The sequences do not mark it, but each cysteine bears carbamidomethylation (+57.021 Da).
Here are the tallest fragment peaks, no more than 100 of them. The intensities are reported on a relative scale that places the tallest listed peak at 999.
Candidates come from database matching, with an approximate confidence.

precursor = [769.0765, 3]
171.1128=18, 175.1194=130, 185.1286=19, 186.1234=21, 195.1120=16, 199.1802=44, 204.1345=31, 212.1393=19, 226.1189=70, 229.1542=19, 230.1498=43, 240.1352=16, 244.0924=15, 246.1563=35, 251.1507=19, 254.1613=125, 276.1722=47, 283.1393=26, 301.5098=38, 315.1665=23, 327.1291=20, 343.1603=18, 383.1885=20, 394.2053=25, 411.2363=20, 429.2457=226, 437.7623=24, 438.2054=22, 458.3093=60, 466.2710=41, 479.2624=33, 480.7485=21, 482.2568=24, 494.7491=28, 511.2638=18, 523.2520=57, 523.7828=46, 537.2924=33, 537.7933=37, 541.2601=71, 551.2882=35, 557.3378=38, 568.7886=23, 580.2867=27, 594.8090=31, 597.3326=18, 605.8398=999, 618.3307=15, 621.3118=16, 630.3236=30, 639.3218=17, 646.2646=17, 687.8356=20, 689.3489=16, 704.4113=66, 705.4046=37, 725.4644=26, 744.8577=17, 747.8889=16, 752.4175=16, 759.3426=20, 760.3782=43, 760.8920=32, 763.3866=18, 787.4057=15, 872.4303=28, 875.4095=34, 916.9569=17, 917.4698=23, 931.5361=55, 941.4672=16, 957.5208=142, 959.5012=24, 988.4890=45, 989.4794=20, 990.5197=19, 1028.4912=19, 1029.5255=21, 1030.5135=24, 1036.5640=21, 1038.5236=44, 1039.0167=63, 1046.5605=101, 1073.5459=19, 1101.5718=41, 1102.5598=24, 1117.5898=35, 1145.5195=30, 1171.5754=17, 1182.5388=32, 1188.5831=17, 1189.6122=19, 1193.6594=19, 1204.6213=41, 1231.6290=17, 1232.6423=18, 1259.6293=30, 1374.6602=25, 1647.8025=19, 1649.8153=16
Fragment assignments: y2-H2O 186.1234, y2 204.1345, b2-H2O 212.1393, b2 230.1498, int. AN(+0.98)G 244.0924, int. PQG 283.1393, y3-NH3 315.1665, int. N(+0.98)GGI 343.1603, y4-H2O 411.2363, y4 429.2457, y8(2+) 437.7623, b8(2+) 438.2054, y9(2+) 466.2710, b9(2+) 494.7491, y10(2+) 523.7828, b10(2+) 551.2882, y5 557.3378, b11(2+) 594.8090, b12-H2O(2+) 621.3118, b12(2+) 630.3236, b13(2+) 687.8356, y6 704.4113, b15(2+) 744.8577, b7 760.3782, parent-NH3(3+) 763.3866, b8 875.4095, y9 931.5361, b9 988.4890, y10-NH3 1029.5255, y20(2+) 1038.5236, y20(2+)+i 1039.0167, y10 1046.5605, b10 1101.5718, y21(2+) 1102.5598, y11 1117.5898, b11-NH3 1171.5754, b11 1188.5831, y12 1204.6213, b12 1259.6293, b13 1374.6602
Match: TKGMERGDLLSAN(+0.98)GGIFKPQGK, near certain
Calculated monoisotopic mass: 2304.1896 Da; Bonds covered: 15 of 21; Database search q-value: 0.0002

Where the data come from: Sampled organism(s): Streptomyces peucetius subsp. caesius. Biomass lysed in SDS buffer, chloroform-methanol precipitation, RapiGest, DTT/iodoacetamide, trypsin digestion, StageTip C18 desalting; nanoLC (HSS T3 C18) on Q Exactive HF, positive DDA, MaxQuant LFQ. Digested with trypsin. The instrument in this experiment was Q Exactive HF; ions were fragmented by HCD.